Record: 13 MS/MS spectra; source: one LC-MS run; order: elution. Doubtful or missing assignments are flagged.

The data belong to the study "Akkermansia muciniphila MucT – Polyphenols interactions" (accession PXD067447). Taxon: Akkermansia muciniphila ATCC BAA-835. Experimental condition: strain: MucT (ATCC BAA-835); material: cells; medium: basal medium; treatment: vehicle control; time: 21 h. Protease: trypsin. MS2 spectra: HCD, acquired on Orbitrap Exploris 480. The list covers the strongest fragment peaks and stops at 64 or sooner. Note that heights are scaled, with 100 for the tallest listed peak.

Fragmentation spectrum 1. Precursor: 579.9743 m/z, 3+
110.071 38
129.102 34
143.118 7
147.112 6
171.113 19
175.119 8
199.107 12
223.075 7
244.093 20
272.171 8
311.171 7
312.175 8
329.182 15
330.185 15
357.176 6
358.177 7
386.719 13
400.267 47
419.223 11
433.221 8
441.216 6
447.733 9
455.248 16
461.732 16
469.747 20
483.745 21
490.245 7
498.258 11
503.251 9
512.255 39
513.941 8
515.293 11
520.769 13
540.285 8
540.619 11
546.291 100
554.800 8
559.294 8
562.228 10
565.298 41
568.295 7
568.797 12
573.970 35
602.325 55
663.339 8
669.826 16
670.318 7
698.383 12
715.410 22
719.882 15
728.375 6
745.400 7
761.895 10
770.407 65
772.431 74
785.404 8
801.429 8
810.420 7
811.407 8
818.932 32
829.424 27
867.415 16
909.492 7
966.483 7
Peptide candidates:
1. TPTIREMHGLSDKPR (0.99)
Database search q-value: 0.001
Taxon: Akkermansia muciniphila
Residues the ladder does not order: R5-E6
Explained peaks: 110.071 [immonium H] | 171.113 [a2] | 175.119 [y1] | 199.107 [b2] | 272.171 [y2] | 386.719 [y7++] | 400.267 [y3] | 455.248 [y8++] | 483.745 [b8++] | 503.251 [b9-H2O++] | 512.255 [b9++] | 513.941 [y13+++] | 515.293 [y4] | 520.769 [y9++] | 546.291 [y14+++] | 568.797 [b10++] | 573.970 [precursor-H2O+++] | 602.325 [y5] | 663.339 [y11++] | 669.826 [b12++] | 698.383 [b6] | 715.410 [y6] | 719.882 [y12++] | 728.375 [internal-PTIREM] | 761.895 [y13-NH3++] | 770.407 [y13++] | 772.431 [y7] | 801.429 [a7] | 810.420 [y14-NH3++] | 811.407 [b7-H2O] | 818.932 [y14++] | 829.424 [b7] | 909.492 [y8] | 966.483 [b8]

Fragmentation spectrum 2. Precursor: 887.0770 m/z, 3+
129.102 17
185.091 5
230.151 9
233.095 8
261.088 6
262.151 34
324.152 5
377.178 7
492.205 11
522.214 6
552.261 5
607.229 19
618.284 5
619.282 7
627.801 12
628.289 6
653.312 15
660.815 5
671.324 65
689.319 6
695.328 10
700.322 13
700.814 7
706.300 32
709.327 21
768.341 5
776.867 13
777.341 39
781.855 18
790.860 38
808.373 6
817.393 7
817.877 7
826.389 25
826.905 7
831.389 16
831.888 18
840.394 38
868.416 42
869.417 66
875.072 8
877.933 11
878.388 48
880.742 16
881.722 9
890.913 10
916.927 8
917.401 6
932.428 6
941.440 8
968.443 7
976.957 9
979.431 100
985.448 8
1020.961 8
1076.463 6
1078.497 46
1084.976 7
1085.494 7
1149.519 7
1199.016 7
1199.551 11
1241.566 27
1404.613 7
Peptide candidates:
1. EMTKQAHKDGQYYVTTAVDDDSR as its M+1 isotope (0.99)
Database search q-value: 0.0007
Taxon: Akkermansia muciniphila
Residues the ladder does not order: E1-M2, T3-K4, K8-Q11, S22-R23
Explained peaks: 230.151 [internal-TK] | 233.095 [a2] | 261.088 [b2] | 262.151 [y2] | 377.178 [y3] | 492.205 [y4] | 607.229 [y5] | 618.284 [b5] | 619.282 [b11-NH3++] | 627.801 [b11++] | 671.324 [b6-H2O] | 689.319 [b6] | 700.322 [b12-H2O++] | 700.814 [b12-NH3++] | 706.300 [y6] | 709.327 [b12++] | 777.341 [y7] | 781.855 [b13-H2O++] | 790.860 [b13++] | 808.373 [b7-H2O] | 826.389 [b7] | 831.389 [b14-H2O++] | 831.888 [b14-NH3++] | 840.394 [b14++] | 878.388 [y8] | 880.742 [precursor-H2O+++] | 890.913 [b15++] | 916.927 [y16++] | 932.428 [b16-H2O++] | 941.440 [b16++] | 968.443 [b17-NH3++] | 976.957 [b17++] | 979.431 [y9] | 985.448 [y17++] | 1020.961 [y18++] | 1076.463 [y19-NH3++] | 1078.497 [y10] | 1084.976 [y19++] | 1199.016 [b21++] | 1199.551 [y21++] | 1241.566 [y11] | 1404.613 [y12]

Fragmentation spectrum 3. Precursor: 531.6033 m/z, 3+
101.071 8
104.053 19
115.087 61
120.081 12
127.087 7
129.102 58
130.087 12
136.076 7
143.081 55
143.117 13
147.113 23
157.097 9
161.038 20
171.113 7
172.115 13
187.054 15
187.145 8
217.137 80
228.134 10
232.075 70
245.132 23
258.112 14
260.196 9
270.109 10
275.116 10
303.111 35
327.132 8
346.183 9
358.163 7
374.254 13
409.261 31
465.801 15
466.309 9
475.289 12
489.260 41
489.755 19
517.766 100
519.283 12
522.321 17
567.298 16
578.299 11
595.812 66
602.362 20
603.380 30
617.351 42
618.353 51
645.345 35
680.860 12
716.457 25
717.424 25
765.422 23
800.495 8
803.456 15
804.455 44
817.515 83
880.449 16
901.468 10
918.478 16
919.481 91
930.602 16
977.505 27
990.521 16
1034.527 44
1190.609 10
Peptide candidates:
1. CGAAVGVGPDYLDRAK as its M+1 isotope (0.99)
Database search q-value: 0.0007
Taxon: Akkermansia muciniphila
Residues the ladder does not order: C1-G2, L12-D13, R14-A15
Explained peaks: 129.102 [y1-H2O] | 130.087 [y1-NH3] | 136.076 [immonium Y] | 147.113 [y1] | 161.038 [b2] | 228.134 [internal-AVG] | 232.075 [b3] | 270.109 [internal-GPD] | 275.116 [a4] | 303.111 [b4] | 374.254 [y3] | 489.260 [y8++] | 517.766 [y9++] | 567.298 [y10++] | 595.812 [y11++] | 602.362 [y5] | 645.345 [y12++] | 680.860 [y13++] | 765.422 [y6] | 880.449 [y7] | 977.505 [y8] | 1034.527 [y9] | 1190.609 [y11]

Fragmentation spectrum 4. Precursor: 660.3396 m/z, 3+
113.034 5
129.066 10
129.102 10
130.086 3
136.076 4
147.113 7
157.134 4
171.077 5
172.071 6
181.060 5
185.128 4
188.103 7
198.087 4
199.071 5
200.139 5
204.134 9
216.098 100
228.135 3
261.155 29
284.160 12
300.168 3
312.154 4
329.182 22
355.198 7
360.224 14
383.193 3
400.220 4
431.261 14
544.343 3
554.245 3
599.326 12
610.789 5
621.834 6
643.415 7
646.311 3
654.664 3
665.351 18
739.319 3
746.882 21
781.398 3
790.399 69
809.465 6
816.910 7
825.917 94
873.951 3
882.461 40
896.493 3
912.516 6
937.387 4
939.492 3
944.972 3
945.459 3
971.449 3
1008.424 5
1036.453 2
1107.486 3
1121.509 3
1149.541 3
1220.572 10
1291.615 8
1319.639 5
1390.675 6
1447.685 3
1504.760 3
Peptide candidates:
1. TNIASYSC(pam)RPGDVIAVGGK (0.75)
2. anything else (0.25)
Explained peaks: 129.102 [y1-H2O] | 130.086 [y1-NH3] | 136.076 [immonium Y] | 147.113 [y1] | 157.134 [internal-IA-CO] | 185.128 [internal-IA] | 188.103 [a2] | 198.087 [b2-H2O] | 199.071 [b2-NH3] | 200.139 [internal-NI-CO] | 204.134 [y2] | 216.098 [b2] | 228.135 [internal-NI] | 261.155 [y3] | 312.154 [b3-NH3] | 329.182 [b3] | 360.224 [y4] | 383.193 [b4-NH3] | 400.220 [b4] | 431.261 [y5] | 544.343 [y6] | 621.834 [y12++] | 643.415 [y7] | 654.664 [precursor-NH3+++] | 665.351 [y13++] | 746.882 [y14++] | 781.398 [y15-H2O++] | 790.399 [y15++] | 816.910 [y16-H2O++] | 825.917 [y16++] | 873.951 [y17-NH3++] | 882.461 [y17++] | 912.516 [y10]

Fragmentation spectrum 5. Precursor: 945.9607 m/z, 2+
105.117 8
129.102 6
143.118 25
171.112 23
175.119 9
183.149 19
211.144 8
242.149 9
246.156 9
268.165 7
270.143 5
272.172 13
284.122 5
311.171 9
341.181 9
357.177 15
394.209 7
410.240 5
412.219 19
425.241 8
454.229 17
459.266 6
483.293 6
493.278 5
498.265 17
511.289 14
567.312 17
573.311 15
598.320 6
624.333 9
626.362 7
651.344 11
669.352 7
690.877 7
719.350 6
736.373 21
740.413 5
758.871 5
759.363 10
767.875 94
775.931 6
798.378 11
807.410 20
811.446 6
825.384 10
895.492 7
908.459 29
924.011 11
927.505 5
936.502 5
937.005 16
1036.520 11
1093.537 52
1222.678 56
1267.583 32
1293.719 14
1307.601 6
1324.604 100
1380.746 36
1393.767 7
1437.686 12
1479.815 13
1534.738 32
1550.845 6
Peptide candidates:
1. GIADPIGC(pam)GQTAYNNVAR (0.90)
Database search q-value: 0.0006
Taxon: Akkermansia muciniphila
Residues the ladder does not order: G1-I2, N15-V16
Explained peaks: 143.118 [a2] | 171.112 [b2] | 175.119 [y1] | 183.149 [internal-PI-CO] | 211.144 [internal-PI] | 242.149 [b3] | 246.156 [y2] | 268.165 [internal-PIG] | 284.122 [internal-ADP] | 357.177 [b4] | 454.229 [b5] | 459.266 [y4] | 567.312 [b6] | 573.311 [y5] | 624.333 [b7] | 719.350 [y13++] | 736.373 [y6] | 758.871 [y14-H2O++] | 759.363 [y14-NH3++] | 767.875 [y14++] | 798.378 [b8] | 807.410 [y7] | 825.384 [y15++] | 908.459 [y8] | 1036.520 [y9] | 1093.537 [y10] | 1267.583 [y11] | 1324.604 [y12] | 1437.686 [y13] | 1534.738 [y14]

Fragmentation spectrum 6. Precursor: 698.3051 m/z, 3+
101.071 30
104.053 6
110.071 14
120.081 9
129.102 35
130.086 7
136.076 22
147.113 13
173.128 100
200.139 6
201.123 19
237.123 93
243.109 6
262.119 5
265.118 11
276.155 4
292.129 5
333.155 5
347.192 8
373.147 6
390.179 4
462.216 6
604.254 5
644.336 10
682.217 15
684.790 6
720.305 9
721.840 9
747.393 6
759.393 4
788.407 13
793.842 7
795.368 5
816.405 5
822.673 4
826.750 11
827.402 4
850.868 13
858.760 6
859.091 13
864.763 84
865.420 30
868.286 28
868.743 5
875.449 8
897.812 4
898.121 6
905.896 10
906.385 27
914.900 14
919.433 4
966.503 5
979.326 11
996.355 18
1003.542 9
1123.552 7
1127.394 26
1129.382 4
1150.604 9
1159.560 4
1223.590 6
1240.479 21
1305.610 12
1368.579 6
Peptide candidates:
1. TYQNFAKLMQW(ox)CDDCT(-h2o)K (0.90)
Taxon: Akkermansia muciniphila
Residues the ladder does not order: T1-Y2, Q10-D14, C15-T16
Explained peaks: 101.071 [immonium Q] | 104.053 [immonium M] | 120.081 [immonium F] | 129.102 [y1-H2O] | 130.086 [y1-NH3] | 136.076 [immonium Y] | 147.113 [y1] | 237.123 [a2] | 265.118 [b2] | 333.155 [y3] | 390.179 [internal-QNF] | 684.790 [y11++] | 720.305 [y12++] | 793.842 [y13++] | 850.868 [y14++] | 905.896 [y15-H2O++] | 906.385 [y15-NH3++] | 914.900 [y15++] | 966.503 [b8] | 979.326 [y8-NH3] | 996.355 [y8] | 1127.394 [y9] | 1240.479 [y10] | 1368.579 [y11]

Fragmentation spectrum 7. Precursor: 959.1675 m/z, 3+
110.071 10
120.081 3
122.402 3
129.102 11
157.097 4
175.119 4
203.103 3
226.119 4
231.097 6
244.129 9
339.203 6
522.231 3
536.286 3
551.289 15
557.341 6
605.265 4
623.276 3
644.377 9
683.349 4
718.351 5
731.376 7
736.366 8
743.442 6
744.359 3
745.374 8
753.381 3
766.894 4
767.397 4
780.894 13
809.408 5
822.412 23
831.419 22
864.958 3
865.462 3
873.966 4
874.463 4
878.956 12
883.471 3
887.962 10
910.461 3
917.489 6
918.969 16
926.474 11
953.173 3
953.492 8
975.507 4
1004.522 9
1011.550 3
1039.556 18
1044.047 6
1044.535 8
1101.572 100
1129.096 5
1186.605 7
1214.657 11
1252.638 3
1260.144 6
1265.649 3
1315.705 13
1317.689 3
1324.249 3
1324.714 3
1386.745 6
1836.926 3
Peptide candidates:
1. GVSLFDGLHIPESHATLPSC(pam)VSPATIR (0.90)
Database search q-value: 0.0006
Taxon: Akkermansia muciniphila
Residues the ladder does not order: G1-V2, G7-L8, P11-E12, S13-H14, P23-I26
Explained peaks: 110.071 [immonium H] | 120.081 [immonium F] | 129.102 [a2] | 157.097 [b2] | 175.119 [y1] | 226.119 [b3-H2O] | 244.129 [b3] | 339.203 [b4-H2O] | 522.231 [internal-PESHA] | 551.289 [y10++] | 557.341 [y5] | 623.276 [internal-PESHAT] | 644.377 [y6] | 736.366 [b14-H2O++] | 743.442 [y7] | 745.374 [b14++] | 780.894 [b15++] | 822.412 [b16-H2O++] | 831.419 [b16++] | 878.956 [b17-H2O++] | 887.962 [b17++] | 910.461 [y17-NH3++] | 917.489 [y8] | 918.969 [y17++] | 926.474 [b9] | 953.492 [precursor-NH3+++] | 975.507 [y18++] | 1004.522 [y9] | 1039.556 [b10] | 1044.047 [y19++] | 1101.572 [y10] | 1129.096 [y21++] | 1186.605 [y22++] | 1214.657 [y11] | 1260.144 [y23++] | 1265.649 [b12] | 1315.705 [y12] | 1386.745 [y13] | 1836.926 [y17]

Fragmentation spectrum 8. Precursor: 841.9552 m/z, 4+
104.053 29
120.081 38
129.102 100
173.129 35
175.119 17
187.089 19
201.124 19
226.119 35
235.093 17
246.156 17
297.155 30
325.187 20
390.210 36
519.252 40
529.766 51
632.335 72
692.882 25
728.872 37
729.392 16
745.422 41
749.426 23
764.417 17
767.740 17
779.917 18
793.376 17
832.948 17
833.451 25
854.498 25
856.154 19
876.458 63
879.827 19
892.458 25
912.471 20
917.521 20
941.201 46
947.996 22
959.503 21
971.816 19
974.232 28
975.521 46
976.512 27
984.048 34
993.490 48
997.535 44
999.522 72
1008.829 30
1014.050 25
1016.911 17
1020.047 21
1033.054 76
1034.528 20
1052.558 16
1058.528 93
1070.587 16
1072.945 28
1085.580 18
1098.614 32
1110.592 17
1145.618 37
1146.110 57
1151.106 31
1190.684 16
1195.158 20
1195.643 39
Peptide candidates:
1. KVDPTLKVEVYLHDGEAVAPGAVVMLIEGSAR as its M+1 isotope (0.90)
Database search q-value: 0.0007
Taxon: Akkermansia muciniphila
Residues the ladder does not order: K1-E16, P20-G21, A22-V23, G29-S30
Explained peaks: 104.053 [immonium M] | 175.119 [y1] | 226.119 [internal-APG] | 246.156 [y2] | 297.155 [internal-APGA] | 325.187 [b3-H2O] | 390.210 [y4] | 519.252 [y5] | 632.335 [y6] | 745.422 [y7] | 876.458 [y8] | 912.471 [b16++] | 947.996 [b17++] | 975.521 [y9] | 997.535 [b18++] | 1033.054 [b19++] | 1145.618 [y11] | 1195.158 [b23++]

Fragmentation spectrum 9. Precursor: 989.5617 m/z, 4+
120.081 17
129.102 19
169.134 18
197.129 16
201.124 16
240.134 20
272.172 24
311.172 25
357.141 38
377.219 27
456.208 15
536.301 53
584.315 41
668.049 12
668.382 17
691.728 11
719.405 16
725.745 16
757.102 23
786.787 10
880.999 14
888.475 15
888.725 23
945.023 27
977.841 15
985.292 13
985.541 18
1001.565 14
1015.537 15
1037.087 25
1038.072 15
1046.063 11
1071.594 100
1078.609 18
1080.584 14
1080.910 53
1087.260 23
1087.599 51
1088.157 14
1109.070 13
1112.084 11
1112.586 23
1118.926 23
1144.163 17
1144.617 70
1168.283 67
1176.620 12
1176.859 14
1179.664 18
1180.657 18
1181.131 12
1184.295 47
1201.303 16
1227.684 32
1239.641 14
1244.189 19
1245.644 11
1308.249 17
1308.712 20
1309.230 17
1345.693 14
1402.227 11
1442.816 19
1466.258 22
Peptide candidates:
1. RPLLVAC(pam)DLVRPAAVDQLATLAEQIGVPVYKPAPGSR (0.30)
2. anything else (0.70)
Explained peaks: 240.134 [internal-PAA] | 536.301 [y10++] | 584.315 [y6] | 668.049 [b18+++] | 668.382 [internal-PLLVAC(pam)] | 691.728 [b19+++] | 786.787 [b22+++] | 880.999 [b16++] | 945.023 [b17++] | 985.292 [precursor-NH3++++] | 985.541 [precursor-NH3++++ iso1] | 1001.565 [b18++] | 1037.087 [b19++] | 1071.594 [y10] | 1078.609 [b20-H2O++] | 1087.599 [b20++] | 1144.163 [b21++] | 1179.664 [b22++] | 1180.657 [b33+++] | 1227.684 [y12] | 1244.189 [b23++] | 1442.816 [b27++]

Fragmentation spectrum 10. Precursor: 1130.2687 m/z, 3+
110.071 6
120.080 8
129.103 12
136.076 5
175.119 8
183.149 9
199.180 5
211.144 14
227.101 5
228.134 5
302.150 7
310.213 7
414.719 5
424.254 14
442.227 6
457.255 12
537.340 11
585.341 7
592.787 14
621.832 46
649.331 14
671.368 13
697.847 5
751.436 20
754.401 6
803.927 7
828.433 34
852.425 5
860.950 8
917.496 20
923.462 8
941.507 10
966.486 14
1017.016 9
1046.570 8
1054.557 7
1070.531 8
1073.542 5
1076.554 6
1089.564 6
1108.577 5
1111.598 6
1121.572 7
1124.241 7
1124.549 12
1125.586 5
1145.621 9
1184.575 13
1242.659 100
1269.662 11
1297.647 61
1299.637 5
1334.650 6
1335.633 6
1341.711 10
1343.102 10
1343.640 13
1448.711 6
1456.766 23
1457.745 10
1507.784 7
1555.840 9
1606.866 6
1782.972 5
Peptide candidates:
1. FIRFC(pam)NAFNIPLVNLVDVPGFLPGKNQER (0.65)
2. anything else (0.35)
Explained peaks: 120.080 [immonium F] | 175.119 [y1] | 183.149 [internal-IP-CO] | 211.144 [internal-IP] | 228.134 [internal-NI] | 302.150 [internal-PGF] | 310.213 [internal-PLV] | 414.719 [y7++] | 424.254 [internal-PLVN] | 442.227 [internal-NLVD] | 537.340 [internal-PLVNL] | 592.787 [b9++] | 621.832 [y11++] | 649.331 [b10++] | 671.368 [y12++] | 697.847 [b11++] | 754.401 [b12++] | 803.927 [b13++] | 828.433 [y7] | 852.425 [b6] | 860.950 [b14++] | 917.496 [b15++] | 923.462 [b7] | 941.507 [y8] | 1046.570 [y19++] | 1070.531 [b8] | 1145.621 [y10] | 1184.575 [b9] | 1242.659 [y11] | 1269.662 [a10] | 1297.647 [b10] | 1341.711 [y12] | 1456.766 [y13] | 1507.784 [b12] | 1555.840 [y14] | 1606.866 [b13] | 1782.972 [y16]

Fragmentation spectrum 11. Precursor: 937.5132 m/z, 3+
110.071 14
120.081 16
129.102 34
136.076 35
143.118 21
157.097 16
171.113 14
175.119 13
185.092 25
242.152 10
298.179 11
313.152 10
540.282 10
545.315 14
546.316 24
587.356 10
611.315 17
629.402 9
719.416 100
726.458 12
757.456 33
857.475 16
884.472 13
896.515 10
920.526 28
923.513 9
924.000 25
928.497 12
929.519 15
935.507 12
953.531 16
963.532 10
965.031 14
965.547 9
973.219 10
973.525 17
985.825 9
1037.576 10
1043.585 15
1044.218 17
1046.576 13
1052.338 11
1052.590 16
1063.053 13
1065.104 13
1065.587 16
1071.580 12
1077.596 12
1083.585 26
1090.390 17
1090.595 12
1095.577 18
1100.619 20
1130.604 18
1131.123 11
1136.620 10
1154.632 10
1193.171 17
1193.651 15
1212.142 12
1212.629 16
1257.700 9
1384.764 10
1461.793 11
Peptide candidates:
1. (+26)-SALQNAASIAGLLLTTECVIADKPEKK (0.35)
2. anything else (0.65)
Explained peaks: 129.102 [y1-H2O] | 157.097 [a2] | 185.092 [b2] | 242.152 [y4-H2O++] | 298.179 [b3] | 540.282 [b5] | 611.315 [b6] | 629.402 [y5] | 920.526 [y17-H2O++] | 929.519 [y17++] | 935.507 [b10-H2O] | 965.031 [y18++] | 1065.104 [y20++] | 1100.619 [y21++] | 1130.604 [y10] | 1193.171 [y23++]

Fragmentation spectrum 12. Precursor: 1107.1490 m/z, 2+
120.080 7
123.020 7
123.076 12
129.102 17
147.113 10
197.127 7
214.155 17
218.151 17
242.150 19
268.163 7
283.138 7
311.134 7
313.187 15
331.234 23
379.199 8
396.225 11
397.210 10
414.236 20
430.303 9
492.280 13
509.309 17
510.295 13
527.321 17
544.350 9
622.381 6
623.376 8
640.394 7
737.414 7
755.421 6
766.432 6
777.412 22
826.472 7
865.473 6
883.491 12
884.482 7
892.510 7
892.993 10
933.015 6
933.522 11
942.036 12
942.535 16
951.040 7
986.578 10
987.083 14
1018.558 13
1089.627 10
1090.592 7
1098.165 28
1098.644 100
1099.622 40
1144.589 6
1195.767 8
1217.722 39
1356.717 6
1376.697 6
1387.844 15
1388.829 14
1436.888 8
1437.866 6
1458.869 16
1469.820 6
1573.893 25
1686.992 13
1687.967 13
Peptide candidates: not identified

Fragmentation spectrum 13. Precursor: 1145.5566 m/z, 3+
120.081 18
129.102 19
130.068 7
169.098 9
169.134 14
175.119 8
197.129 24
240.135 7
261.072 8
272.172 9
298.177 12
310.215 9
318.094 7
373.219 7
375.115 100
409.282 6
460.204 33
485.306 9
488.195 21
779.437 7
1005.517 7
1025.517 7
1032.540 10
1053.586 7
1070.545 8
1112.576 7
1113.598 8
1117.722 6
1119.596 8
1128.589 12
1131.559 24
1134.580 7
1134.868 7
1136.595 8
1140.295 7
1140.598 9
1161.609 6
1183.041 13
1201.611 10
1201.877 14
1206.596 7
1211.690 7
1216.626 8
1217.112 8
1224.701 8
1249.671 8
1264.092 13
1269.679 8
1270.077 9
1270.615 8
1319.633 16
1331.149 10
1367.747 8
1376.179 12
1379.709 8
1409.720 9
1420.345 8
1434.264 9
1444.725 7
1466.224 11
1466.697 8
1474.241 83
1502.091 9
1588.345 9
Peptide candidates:
1. (+26)-MCGGIPVIVETTAENGWKLTAEQFEEAMTPR (0.40)
2. anything else (0.60)
Explained peaks: 120.081 [immonium F] | 130.068 [a1] | 175.119 [y1] | 261.072 [b2] | 272.172 [y2] | 310.215 [internal-IPV] | 318.094 [b3] | 373.219 [y3] | 375.115 [b4] | 409.282 [internal-PVIV] | 460.204 [a5] | 488.195 [b5] | 1025.517 [b10] | 1270.077 [y22++] | 1319.633 [y23++] | 1376.179 [y24++] | 1466.224 [b27++] | 1474.241 [y26++]